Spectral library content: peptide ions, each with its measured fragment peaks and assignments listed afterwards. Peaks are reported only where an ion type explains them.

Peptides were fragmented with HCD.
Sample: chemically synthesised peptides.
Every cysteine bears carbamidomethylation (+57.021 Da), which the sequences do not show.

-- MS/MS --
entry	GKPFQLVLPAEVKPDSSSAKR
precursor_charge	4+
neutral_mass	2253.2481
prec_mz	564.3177
120.08 | 25 Imm-F
169.10 | 29 b2-17
175.12 | 27 y1
185.16 | 20 internal-LV-28
186.12 | 120 b2
213.16 | 20 internal-LV
217.13 | 19 internal-PF-28
245.13 | 19 internal-PF
298.14 | 51 internal-PAE
318.18 | 15 y6(2+)
336.20 | 24 b6(2+)
373.19 | 55 internal-PFQ
385.73 | 33 b7(2+)
397.21 | 53 internal-PAEV
424.22 | 28 y8(2+)
457.91 | 557 y13(3+)
486.27 | 67 internal-PFQL
488.26 | 31 y9(2+)
495.61 | 70 y14(3+)
518.04 | 53 y19(4+)
518.29 | 48 y19(4+) iso1
525.30 | 28 internal-PAEVK
537.80 | 28 y10(2+)
558.30 | 31 b5
585.34 | 94 internal-PFQLV
593.31 | 30 y11-18(2+)
602.32 | 69 y11(2+)
635.35 | 22 y6
637.84 | 124 y12(2+)
654.36 | 14 b6-17
671.39 | 91 b6
677.36 | 24 y13-18(2+)
686.36 | 999 y13(2+)
690.38 | 72 y19(3+)
698.42 | 42 internal-PFQLVL
742.91 | 162 y14(2+)
753.42 | 21 b7-17
770.45 | 151 b7
792.44 | 41 y15(2+)
847.42 | 144 y8
848.98 | 24 y16(2+)
883.54 | 78 b8
913.02 | 17 y17(2+)
975.52 | 28 y9
1074.59 | 12 y10
Confidence: 99%

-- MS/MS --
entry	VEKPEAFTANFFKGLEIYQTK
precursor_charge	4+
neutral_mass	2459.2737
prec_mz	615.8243
120.08 | 999 Imm-F
129.10 | 766 y1-18
130.09 | 72 y1-17
136.08 | 255 Imm-Y
147.11 | 117 y1
186.09 | 77 internal-AN
201.12 | 302 a2
227.10 | 104 internal-PE
229.12 | 192 b2
234.12 | 83 internal-NF-28
248.16 | 228 y2
262.12 | 75 internal-NF
276.17 | 77 internal-FK
298.14 | 144 internal-PEA
333.15 | 99 internal-ANF
358.21 | 76 y3-18
359.19 | 98 y3-17
376.22 | 106 y3
426.23 | 74 internal-KPEA
451.73 | 80 b8(2+)
539.28 | 250 y4
540.30 | 150 y9(2+)
613.84 | 117 y10(2+)
652.37 | 136 y5
654.35 | 249 b6
687.37 | 169 y11(2+)
735.88 | 85 y12-17(2+)
736.39 | 106 y12-17(2+) iso1
744.40 | 426 y12(2+)
779.91 | 248 y13(2+)
780.41 | 329 y13(2+) iso1
801.42 | 145 b7
830.44 | 220 y14(2+)
894.48 | 71 y7
951.51 | 393 y8
1044.03 | 81 y18-17(2+)
1052.54 | 96 y18(2+)
1053.05 | 153 y18(2+) iso1
1079.60 | 138 y9
Confidence: 99%